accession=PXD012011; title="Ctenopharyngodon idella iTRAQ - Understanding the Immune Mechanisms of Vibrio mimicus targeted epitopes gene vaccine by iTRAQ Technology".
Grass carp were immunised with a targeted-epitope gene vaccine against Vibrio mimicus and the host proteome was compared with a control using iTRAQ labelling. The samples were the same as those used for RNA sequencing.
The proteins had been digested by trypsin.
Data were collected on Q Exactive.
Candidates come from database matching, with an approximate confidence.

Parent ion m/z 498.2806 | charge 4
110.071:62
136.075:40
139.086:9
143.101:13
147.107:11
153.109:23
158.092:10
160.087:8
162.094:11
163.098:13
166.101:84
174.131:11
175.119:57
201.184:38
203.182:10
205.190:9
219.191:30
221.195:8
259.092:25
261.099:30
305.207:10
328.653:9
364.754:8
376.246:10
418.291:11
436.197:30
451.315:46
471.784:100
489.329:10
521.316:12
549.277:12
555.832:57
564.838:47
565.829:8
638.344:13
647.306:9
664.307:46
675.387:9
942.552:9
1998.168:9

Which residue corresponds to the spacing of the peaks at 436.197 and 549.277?
A gap of 113.080 fits leucine or isoleucine (L/I), residue mass 113.084.

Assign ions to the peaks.
* 471.784 = b6^2
* 175.119 = y1
* 555.832 = b8-18^2
* 564.838 = b8^2
* 664.307 = y5
* 436.197 = y3
* 521.316 = b7^2
* 549.277 = y4
* 158.092 = y1-17
* 942.552 = b6

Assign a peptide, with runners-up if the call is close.
[+304.2054]-RVPVADVSVVDLTC[+57.0215]R [near certain, 99%]

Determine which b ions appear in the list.
b6, b7 and b8.

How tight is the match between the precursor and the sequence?
The mass error is -2.6 ppm, as the calculated m/z is 498.2819.